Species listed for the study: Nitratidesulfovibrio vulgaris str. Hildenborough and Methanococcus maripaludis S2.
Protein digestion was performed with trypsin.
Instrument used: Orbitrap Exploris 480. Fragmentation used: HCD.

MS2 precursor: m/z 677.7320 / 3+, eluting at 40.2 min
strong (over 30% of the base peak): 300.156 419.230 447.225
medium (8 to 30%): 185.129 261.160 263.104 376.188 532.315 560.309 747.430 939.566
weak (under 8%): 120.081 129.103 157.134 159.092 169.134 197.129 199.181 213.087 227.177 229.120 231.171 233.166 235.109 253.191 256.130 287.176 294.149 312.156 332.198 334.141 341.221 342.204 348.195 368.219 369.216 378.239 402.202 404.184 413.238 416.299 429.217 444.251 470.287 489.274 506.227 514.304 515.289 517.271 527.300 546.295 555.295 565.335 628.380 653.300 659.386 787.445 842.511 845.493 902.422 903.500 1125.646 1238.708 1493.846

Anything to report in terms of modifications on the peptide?
No.

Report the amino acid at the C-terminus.
R (arginine).

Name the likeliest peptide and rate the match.
ILDPVPSALWPTIPDKLR 99%

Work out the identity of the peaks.
159.092 = W immonium, 199.181 = a2, 227.177 = b2, 342.204 = b3, 416.299 = y3, 470.287 = y8(2+), 514.304 = y4-NH3, 628.380 = y5, 747.430 = y13(2+), 842.511 = y7, 845.493 = y15(2+), 939.566 = y8, 1125.646 = y9, 1493.846 = y13

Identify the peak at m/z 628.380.
mz=628.380; ion=y5; description=the last 5 residues (PDKLR), charge 1+

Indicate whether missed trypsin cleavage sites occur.
Missed cleavage count: 1; located after K16.

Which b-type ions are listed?
b2 and b3.

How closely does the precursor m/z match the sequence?
Theoretical m/z 677.7261; mass error +8.7 ppm.